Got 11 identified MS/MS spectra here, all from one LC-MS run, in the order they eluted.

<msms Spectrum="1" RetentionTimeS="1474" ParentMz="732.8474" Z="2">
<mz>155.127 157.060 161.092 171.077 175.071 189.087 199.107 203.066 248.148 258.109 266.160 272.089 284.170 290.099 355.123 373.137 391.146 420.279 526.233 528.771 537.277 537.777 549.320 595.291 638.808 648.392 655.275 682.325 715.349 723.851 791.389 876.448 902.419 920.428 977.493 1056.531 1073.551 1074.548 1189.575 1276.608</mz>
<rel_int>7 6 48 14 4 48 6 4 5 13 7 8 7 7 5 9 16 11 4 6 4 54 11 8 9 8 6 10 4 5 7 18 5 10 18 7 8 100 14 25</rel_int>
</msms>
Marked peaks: 155.13: y1; 284.17: y2; 420.28: y3; 549.32: y4; 648.39: y5; 876.45: y6; 977.49: y7; 1074.55: y8; 537.78: y8^2; 1189.58: y9; 595.29: y9^2; 1276.61: y10; 638.81: y10^2; 682.33: y11^2; 189.09: b2; 391.15: b4; 266.16: y2-18; 1056.53: y8-18; 528.77: y8-18^2; 171.08: b2-18; 258.11: b3-18; 373.14: b4-18; 161.09: a2; 157.06: internal SS-18; 175.07: internal SS; 199.11: internal PT; 203.07: internal SD; 272.09: internal SSD-18; 290.10: internal SSD; 526.23: internal PTC[+125.0477]V; 655.28: internal PTC[+125.0477]VE; 791.39: internal PTC[+125.0477]VEK[+8.0142]
Candidates, best first:
1) TSSDPTC[+125.0477]VEK[+8.0142]EK[+8.0142] (prob. 90%)
Protein: Exportin-1 (XPO1, O14980)

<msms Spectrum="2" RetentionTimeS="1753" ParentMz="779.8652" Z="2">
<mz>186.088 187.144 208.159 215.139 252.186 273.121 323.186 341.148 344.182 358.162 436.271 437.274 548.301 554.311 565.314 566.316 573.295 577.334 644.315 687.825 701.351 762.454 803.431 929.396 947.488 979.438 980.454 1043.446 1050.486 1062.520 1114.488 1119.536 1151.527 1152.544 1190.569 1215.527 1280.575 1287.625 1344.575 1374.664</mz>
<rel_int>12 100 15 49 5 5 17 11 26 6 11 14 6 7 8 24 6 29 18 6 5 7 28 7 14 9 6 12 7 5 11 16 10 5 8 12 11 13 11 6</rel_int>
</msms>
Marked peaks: 252.19: y2; 554.31: y5; 701.35: y6; 929.40: y7; 1043.45: y8; 1114.49: y9; 1215.53: y10; 1344.58: y11; 215.14: b2; 344.18: b3; 1050.49: y9-64; 1151.53: y10-64; 1280.58: y11-64; 187.14: a2; 186.09: internal AN
Candidates, best first:
1) TLETANC[+125.0477]M[+15.9949]SSQTK[+4.0251] (prob. 85%)
2) something else (prob. 15%)
Protein: Carnitine O-palmitoyltransferase 1, liver isoform (CPT1A, P50416)

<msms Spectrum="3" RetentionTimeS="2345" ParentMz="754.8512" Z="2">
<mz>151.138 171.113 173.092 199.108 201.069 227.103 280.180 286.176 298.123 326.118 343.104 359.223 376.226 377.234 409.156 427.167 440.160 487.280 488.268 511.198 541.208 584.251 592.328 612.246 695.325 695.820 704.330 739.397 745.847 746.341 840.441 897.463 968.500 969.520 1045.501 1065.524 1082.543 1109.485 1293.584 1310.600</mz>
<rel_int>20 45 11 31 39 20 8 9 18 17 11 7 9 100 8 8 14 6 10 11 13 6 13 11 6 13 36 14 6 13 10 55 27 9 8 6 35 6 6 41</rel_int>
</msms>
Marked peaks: 151.14: y1; 280.18: y2; 377.23: y3; 592.33: y5; 739.40: y6; 840.44: y7; 897.46: y8; 968.50: y9; 1082.54: y10; 1310.60: y11; 704.33: y12^2; 199.11: b2; 427.17: b3; 541.21: b4; 612.25: b5; 359.22: y3-18; 487.28: y4-18; 488.27: y4-17; 1065.52: y10-17; 1293.58: y11-17; 695.33: y12-18^2; 695.82: y12-17^2; 409.16: b3-18; 171.11: a2; 584.25: a5; 745.85: p-18^2; 746.34: p-17^2; 227.10: internal PE; 298.12: internal PC[+125.0477]-28; 326.12: internal PC[+125.0477]; 440.16: internal PC[+125.0477]N; 511.20: internal PC[+125.0477]NA
Candidates, best first:
1) TPC[+125.0477]NAGTFSQPEK[+4.0251] (prob. 90%)
Protein: Mitotic checkpoint protein BUB3 (BUB3, O43684)

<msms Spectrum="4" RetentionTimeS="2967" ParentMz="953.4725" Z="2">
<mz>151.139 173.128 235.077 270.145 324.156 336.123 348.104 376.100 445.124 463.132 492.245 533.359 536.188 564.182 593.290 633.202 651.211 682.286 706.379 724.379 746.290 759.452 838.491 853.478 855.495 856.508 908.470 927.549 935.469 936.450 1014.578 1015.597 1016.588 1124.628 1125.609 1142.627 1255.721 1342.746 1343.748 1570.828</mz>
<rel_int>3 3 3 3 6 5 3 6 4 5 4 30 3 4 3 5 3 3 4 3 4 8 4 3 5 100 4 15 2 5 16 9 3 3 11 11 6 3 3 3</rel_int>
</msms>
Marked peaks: 151.14: y1; 533.36: y5; 759.45: y7; 856.51: y8; 927.55: y9; 1014.58: y10; 1142.63: y11; 1255.72: y12; 1342.75: y13; 1570.83: y14; 336.12: b3; 564.18: b4; 651.21: b5; 838.49: y8-18; 1124.63: y11-18; 1125.61: y11-17; 633.20: b5-18; 746.29: b6-18; 536.19: a4; 235.08: internal SM[+15.9949]; 270.15: internal PAT; 324.16: internal PPE; 348.10: internal M[+15.9949]C[+125.0477]-28; 376.10: internal M[+15.9949]C[+125.0477]; 445.12: internal SM[+15.9949]C[+125.0477]-18; 463.13: internal SM[+15.9949]C[+125.0477]; 492.25: internal PPEPA; 593.29: internal PPEPAT; 1343.75: y13+i
Candidates, best first:
1) TSM[+15.9949]C[+125.0477]SIQSAPPEPATLK[+4.0251] (prob. 90%)
Protein: Calpastatin (CAST, P20810)

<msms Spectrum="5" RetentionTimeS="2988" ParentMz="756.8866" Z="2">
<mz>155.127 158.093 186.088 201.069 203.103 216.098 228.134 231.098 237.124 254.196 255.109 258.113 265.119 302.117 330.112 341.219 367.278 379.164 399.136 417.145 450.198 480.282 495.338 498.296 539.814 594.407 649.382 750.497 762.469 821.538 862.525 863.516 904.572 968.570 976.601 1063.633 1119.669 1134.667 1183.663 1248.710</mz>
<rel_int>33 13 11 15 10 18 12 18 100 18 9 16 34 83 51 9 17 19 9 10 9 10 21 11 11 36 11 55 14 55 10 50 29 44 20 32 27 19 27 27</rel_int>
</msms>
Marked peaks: 155.13: y1; 254.20: y2; 367.28: y3; 495.34: y4; 594.41: y5; 750.50: y7; 821.54: y8; 968.57: y9; 1183.66: y11; 330.11: b2; 417.15: b3; 904.57: y9-64; 1119.67: y11-64; 399.14: b3-18; 302.12: a2; 216.10: internal SQ; 228.13: internal VQ; 341.22: internal VQL
Candidates, best first:
1) TC[+125.0477]SQM[+15.9949]AGVVQLVK[+8.0142] (prob. 90%)
Protein: Mitochondrial potassium channel (CCDC51, Q96ER9)

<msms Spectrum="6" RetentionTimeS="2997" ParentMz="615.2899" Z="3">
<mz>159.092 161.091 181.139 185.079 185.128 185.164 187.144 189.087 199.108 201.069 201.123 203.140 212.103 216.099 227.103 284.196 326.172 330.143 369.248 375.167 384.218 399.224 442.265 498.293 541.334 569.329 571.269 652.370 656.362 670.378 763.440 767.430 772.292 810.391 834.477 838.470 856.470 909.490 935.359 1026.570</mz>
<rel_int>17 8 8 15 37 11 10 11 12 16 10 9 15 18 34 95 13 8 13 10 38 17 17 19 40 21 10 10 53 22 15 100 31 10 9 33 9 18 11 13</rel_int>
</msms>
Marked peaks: 185.13: y1; 442.27: y4; 541.33: y5; 670.38: y6; 767.43: y7; 384.22: y7^2; 838.47: y8; 189.09: b2; 772.29: b7; 935.36: b8; 652.37: y6-18; 161.09: a2; 199.11: internal PE-28; 201.12: internal IS; 212.10: internal PN; 227.10: internal PE; 326.17: internal PEV; 375.17: internal PNY
Candidates, best first:
1) TSC[+125.0477]GSPNYAAPEVISGR[+10.0083] (prob. 90%)

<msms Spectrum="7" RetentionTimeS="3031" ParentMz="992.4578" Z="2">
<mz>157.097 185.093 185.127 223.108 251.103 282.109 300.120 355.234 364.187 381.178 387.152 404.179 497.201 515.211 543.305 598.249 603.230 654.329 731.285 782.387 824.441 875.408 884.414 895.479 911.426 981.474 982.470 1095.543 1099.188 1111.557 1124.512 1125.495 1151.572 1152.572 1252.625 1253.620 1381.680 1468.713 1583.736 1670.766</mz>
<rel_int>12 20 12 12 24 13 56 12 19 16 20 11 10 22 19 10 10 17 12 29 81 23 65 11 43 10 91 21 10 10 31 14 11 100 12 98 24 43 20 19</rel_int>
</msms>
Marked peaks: 185.13: y1; 355.23: y3; 654.33: y5; 782.39: y6; 911.43: y7; 982.47: y8; 1095.54: y9; 1152.57: y10; 1253.62: y11; 1381.68: y12; 1468.71: y13; 1583.74: y14; 1670.77: y15; 884.41: y16^2; 603.23: b6; 731.29: b7; 875.41: y16-18^2; 157.10: internal PS-28; 185.09: internal PS; 282.11: internal DPS-18; 300.12: internal DPS; 387.15: internal PSDS; 515.21: internal PSDSQ
Candidates, best first:
1) TDPSDSQTGLAEQC[+125.0477]AGIR[+10.0083] (prob. 90%)
Protein: Cyclin-dependent kinase inhibitor 1B (CDKN1B, P46527)

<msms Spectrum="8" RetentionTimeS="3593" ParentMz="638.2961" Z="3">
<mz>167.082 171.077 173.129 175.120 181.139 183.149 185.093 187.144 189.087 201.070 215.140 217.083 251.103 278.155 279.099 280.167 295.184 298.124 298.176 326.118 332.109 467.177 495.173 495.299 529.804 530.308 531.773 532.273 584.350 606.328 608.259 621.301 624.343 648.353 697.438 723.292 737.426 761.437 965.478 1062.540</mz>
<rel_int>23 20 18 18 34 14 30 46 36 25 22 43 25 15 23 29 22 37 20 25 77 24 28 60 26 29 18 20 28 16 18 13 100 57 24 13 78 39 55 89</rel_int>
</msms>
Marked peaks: 181.14: y1; 295.18: y2; 495.30: y4; 624.34: y5; 737.43: y6; 965.48: y7; 1062.54: y8; 531.77: y8^2; 217.08: b2; 332.11: b3; 495.17: b4; 608.26: b5; 723.29: b6; 278.16: y2-17; 606.33: y5-18; 189.09: a2; 467.18: a4; 251.10: internal DY-28; 279.10: internal DY; 298.12: internal PC[+125.0477]-28; 326.12: internal PC[+125.0477]; 532.27: y8^2+i
Candidates, best first:
1) TDDYLDQPC[+125.0477]LETVNR[+6.0201] (prob. 90%)
Protein: Rab GDP dissociation inhibitor alpha (GDI1, P31150)

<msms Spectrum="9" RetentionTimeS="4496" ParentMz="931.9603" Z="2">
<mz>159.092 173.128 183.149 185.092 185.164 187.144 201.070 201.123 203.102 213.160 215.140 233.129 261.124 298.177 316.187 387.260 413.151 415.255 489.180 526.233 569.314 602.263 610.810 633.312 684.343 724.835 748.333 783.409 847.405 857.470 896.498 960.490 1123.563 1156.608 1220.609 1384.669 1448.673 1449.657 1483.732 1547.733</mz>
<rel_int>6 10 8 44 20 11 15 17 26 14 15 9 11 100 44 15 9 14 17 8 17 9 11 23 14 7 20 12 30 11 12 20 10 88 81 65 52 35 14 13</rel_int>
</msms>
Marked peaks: 633.31: y5; 748.33: y6; 847.41: y7; 960.49: y8; 1123.56: y9; 1220.61: y10; 610.81: y10^2; 1448.67: y11; 724.84: y11^2; 1547.73: y12; 203.10: b2; 316.19: b3; 415.26: b4; 569.31: y5-64; 684.34: y6-64; 783.41: y7-64; 896.50: y8-64; 1156.61: y10-64; 1384.67: y11-64; 1483.73: y12-64; 185.09: b2-18; 298.18: b3-18; 387.26: a4; 185.16: internal LV-28; 187.14: internal TL-28; 213.16: internal LV; 215.14: internal TL; 233.13: internal PY-28; 261.12: internal PY; 489.18: internal C[+125.0477]PY; 602.26: internal C[+125.0477]PYL
Candidates, best first:
1) TTLVC[+125.0477]PYLVDTGM[+15.9949]FR[+6.0201] (prob. 90%)
Protein: Retinol dehydrogenase 10 (RDH10, Q8IZV5)

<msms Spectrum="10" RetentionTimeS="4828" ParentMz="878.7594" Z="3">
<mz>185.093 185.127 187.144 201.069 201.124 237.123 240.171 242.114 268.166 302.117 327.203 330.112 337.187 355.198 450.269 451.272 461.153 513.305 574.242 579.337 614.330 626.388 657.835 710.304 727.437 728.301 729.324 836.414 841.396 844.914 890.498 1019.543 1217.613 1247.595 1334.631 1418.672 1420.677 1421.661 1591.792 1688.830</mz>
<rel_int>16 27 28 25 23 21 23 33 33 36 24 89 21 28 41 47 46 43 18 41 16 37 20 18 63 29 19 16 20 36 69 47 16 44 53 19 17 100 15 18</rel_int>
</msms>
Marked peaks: 185.13: y1; 513.31: y4; 626.39: y5; 727.44: y6; 890.50: y7; 1019.54: y8; 1247.60: y9; 1334.63: y10; 1421.66: y11; 1688.83: y14; 844.91: y14^2; 330.11: b2; 461.15: b3; 574.24: b4; 841.40: b7-18; 302.12: a2; 185.09: internal SP; 201.12: internal IS; 242.11: internal SPG; 268.17: internal PGI; 355.20: internal ISPG
Candidates, best first:
1) TC[+125.0477]MIATISPGISSC[+125.0477]EYTLNTLR[+10.0083] (prob. 90%)
Protein: Kinesin-like protein KIF2C (KIF2C, Q99661)

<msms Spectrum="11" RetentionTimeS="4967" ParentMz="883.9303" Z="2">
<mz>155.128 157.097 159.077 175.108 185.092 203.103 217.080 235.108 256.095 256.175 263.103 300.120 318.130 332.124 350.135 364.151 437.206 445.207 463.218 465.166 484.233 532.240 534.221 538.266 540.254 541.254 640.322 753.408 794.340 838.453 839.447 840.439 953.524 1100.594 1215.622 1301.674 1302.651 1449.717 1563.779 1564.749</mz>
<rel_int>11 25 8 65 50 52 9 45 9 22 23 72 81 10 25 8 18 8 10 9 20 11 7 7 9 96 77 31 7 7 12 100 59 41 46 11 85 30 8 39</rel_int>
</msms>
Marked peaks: 155.13: y1; 256.18: y2; 484.23: y3; 541.25: y4; 640.32: y5; 753.41: y6; 840.44: y7; 953.52: y8; 1100.59: y9; 1215.62: y10; 1302.65: y11; 1449.72: y12; 1564.75: y13; 203.10: b2; 318.13: b3; 185.09: b2-18; 300.12: b3-18; 534.22: b5-18; 175.11: a2; 157.10: internal VG; 217.08: internal TD; 235.11: internal FS; 263.10: internal DF; 332.12: internal DFS-18; 350.14: internal DFS; 364.15: internal TDF; 463.22: internal SDFL
Candidates, best first:
1) TTDFSDFLSIVGC[+125.0477]TK[+8.0142] (prob. 90%)
Protein: Cysteine and histidine-rich domain-containing protein 1 (CHORDC1, Q9UHD1)

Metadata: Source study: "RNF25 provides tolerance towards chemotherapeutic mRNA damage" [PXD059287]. Sample species: Homo sapiens. The sample: strain: HAP1; material: cells; dose: 5 µM; time: 4 hours; extract: diGly (ubiquitin remnant) peptide enrichment. The enzyme used for digestion was trypsin. Run on Q Exactive Plus, fragmented with HCD.